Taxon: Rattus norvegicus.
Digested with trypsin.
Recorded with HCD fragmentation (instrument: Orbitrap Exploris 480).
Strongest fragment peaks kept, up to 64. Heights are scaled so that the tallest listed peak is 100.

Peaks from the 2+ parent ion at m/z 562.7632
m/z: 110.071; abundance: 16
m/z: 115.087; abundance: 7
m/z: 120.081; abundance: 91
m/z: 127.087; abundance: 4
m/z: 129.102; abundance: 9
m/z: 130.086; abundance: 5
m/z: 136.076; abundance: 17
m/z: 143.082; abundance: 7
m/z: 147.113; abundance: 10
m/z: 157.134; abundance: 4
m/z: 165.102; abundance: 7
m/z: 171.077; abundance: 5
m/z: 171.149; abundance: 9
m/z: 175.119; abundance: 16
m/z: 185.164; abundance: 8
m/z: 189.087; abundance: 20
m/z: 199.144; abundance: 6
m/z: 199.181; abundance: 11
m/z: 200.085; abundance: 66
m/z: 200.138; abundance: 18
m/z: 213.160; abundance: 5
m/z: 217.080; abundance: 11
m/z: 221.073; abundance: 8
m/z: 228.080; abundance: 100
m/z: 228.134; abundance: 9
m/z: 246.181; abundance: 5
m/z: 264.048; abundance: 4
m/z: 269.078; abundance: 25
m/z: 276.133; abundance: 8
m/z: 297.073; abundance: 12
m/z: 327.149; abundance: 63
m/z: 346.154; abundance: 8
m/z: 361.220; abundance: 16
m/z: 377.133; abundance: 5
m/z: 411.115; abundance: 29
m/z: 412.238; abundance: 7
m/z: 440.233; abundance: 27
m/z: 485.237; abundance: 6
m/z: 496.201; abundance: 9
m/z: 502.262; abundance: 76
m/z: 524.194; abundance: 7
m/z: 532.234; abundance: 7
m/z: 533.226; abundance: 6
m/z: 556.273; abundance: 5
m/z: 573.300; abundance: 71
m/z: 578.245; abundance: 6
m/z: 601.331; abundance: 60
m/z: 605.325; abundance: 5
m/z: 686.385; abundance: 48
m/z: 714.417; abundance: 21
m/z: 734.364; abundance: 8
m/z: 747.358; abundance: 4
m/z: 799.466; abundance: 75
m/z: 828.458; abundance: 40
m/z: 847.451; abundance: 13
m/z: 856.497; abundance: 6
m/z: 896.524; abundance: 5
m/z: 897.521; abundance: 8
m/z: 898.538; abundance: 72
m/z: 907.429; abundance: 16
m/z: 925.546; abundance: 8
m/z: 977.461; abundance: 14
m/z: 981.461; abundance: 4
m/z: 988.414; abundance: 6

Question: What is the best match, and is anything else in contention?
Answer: FC(+45.99)NIVPTER [very high]

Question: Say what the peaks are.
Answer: 120.081 is F immonium, 175.119 is y1, 269.078 is a2, 297.073 is b2, 377.133 is int(C(+45.99)NI), 411.115 is b3, 485.237 is y4-NH3, 502.262 is y4, 524.194 is b4, 601.331 is y5, 714.417 is y6, 828.458 is y7, 977.461 is y8

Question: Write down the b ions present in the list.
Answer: b2, b3 and b4.

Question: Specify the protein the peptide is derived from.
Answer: Hepatocyte growth factor activator serine protease (Hgfac, F7ELL4), residues 312 to 320.

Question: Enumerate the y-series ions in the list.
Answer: y1, y4, y5, y6, y7 and y8.

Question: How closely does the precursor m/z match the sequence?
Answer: Error in ppm: -3.2 (calculated m/z 562.7650).